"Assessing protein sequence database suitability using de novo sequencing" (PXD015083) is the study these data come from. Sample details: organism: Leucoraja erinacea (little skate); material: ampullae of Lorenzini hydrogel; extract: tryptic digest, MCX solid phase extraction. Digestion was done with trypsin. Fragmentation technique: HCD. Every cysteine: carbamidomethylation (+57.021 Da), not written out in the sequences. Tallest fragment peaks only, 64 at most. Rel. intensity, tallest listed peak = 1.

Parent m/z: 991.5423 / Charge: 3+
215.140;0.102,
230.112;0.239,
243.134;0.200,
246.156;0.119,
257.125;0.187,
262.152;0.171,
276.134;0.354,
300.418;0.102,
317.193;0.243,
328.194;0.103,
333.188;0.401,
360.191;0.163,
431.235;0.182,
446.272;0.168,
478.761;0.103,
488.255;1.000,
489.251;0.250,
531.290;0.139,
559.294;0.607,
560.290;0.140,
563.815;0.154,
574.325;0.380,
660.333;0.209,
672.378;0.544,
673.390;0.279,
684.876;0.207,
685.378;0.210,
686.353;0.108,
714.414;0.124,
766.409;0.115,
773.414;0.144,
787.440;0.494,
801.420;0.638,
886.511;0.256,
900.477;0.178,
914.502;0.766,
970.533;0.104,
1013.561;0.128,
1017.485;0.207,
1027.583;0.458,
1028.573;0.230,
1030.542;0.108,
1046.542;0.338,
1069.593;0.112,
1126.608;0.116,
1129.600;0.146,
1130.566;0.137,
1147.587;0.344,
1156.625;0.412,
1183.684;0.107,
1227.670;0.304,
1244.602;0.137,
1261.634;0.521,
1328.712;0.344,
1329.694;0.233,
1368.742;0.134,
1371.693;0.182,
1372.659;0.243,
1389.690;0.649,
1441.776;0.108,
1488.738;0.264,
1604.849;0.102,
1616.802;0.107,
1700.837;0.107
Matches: {"VGAGAPVYLAAVLWYLTAEILELAGNAAR": 0.99}
Formula: C139H218N34O38; Calculated mass: 2971.6171 Da; Error: -4.1 ppm; Intensity explained: 42%; Backbone bonds with an ion: 16 of 28; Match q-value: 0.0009; Protein: Histone H2A (LOC103665102, A0A452T0S5); Measured neutral mass: 2971.605 Da; Order not shown by the fragments: V1-A11, L13-W14, A28-R29
Annotation: {"246.16": "y2", "317.19": "y3", "431.24": "y4", "488.26": "y5", "559.29": "y6", "672.38": "y7", "801.42": "y8", "914.50": "y9", "1027.58": "y10", "1156.63": "y11", "1227.67": "y12", "1328.71": "y13", "1441.78": "y14", "1604.85": "y15", "970.53": "b11", "1069.59": "b12", "1368.74": "b14", "1028.57": "y19-H2O²⁺", "257.13": "int(NAA)", "360.19": "int(PVY)"}